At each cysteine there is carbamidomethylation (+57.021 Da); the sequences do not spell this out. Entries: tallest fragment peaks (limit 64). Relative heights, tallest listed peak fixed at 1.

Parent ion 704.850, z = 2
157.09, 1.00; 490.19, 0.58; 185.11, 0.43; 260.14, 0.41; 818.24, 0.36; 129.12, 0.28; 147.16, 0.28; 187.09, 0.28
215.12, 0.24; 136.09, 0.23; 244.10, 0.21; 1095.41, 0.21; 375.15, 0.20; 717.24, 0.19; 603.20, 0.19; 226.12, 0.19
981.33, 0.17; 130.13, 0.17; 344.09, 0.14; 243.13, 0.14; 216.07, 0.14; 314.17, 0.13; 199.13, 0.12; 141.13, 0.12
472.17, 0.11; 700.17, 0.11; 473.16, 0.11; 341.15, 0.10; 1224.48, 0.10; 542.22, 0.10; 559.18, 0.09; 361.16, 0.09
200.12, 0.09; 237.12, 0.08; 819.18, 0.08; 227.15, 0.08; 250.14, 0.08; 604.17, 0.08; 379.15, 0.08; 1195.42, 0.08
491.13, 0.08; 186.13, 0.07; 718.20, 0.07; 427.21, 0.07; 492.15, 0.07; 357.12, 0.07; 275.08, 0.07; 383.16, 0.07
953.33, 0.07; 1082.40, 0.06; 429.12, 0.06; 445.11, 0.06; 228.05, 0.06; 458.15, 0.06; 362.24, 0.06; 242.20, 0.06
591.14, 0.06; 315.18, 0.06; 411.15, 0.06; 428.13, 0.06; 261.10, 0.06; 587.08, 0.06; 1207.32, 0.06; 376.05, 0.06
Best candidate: ALENYTNIN[+0.9840]DIK
Assignment confidence: 99%
Formula: C61H97N15O23
Theoretical neutral mass: 1407.6882 Da
Share of listed intensity explained: 59%
Neutral mass: 1407.685 Da
Stretches of unproven order: A1-L2
Explained peaks: 147.16 is y1 | 260.14 is y2 | 375.15 is y3 | 490.19 is y4 | 603.20 is y5 | 717.24 is y6 | 818.24 is y7 | 981.33 is y8 | 1095.41 is y9 | 1224.48 is y10 | 185.11 is b2 | 314.17 is b3 | 591.14 is b5 | 129.12 is y1-H2O | 242.20 is y2-H2O | 243.13 is y2-NH3 | 357.12 is y3-H2O | 472.17 is y4-H2O | 411.15 is b4-NH3 | 157.09 is a2 | 136.09 is imm(Y) | 376.05 is y3+i | 604.17 is y5+i | 718.20 is y6+i | 819.18 is y7+i

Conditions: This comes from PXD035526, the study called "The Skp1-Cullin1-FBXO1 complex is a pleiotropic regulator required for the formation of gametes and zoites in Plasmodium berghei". Organism of origin: Plasmodium berghei anka. The study examines the role of the SKP1/Cullin1/FBXO1 E3 ubiquitin ligase complex across Plasmodium berghei development. These runs are anti-HA co-immunoprecipitations of HA-tagged complex components (for example RBX1, SKP1, FBXO1, FBXL2, CDPK1) from purified gametocytes or ookinetes, compared with untagged wild-type controls, to identify interacting proteins. Expect fragment mass errors of up to 0.5 m/z.